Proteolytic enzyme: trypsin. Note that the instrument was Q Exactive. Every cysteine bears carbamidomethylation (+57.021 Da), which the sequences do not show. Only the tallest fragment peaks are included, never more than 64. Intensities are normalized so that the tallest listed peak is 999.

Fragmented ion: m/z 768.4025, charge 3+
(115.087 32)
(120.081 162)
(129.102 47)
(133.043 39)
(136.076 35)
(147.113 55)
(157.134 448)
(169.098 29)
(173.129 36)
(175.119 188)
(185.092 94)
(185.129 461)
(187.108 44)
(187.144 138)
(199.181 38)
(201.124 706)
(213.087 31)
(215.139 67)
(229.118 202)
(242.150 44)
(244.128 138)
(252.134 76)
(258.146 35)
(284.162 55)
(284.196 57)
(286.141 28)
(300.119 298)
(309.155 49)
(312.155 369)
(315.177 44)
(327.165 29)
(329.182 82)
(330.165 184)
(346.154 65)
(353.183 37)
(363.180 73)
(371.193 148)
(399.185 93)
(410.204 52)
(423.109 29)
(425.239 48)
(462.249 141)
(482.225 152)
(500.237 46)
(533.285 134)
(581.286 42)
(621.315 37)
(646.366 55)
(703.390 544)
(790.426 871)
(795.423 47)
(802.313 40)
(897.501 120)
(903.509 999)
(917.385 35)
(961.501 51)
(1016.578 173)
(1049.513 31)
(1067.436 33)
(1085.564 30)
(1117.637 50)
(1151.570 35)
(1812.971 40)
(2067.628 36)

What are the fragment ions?
903.509: y9, 790.426: y8, 201.124: internal-IS, 703.390: y7, 185.129: b2, 157.134: a2, 175.119: y1, 1016.578: y10, 371.193: internal-PATT, 462.249: y4, 187.144: internal-TI-CO, 533.285: y5, 329.182: internal-SGLA, 363.180: y3, 215.139: internal-TI, 346.154: y3-NH3, 284.196: b3, 646.366: y6, 1117.637: y11, 315.177: y6-NH3++, 242.150: internal-GLA, 133.043: Imm-C(cam), 173.129: internal-IS-CO, 917.385: b9, 258.146: internal-ISG, 169.098: internal-PA, 327.165: internal-TGPA, 286.141: internal-VDA

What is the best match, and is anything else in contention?
AIVDACETGPATTIISGLAVGMR - strong

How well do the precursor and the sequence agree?
The mass error is +8.5 ppm, as the calculated m/z is 768.3960.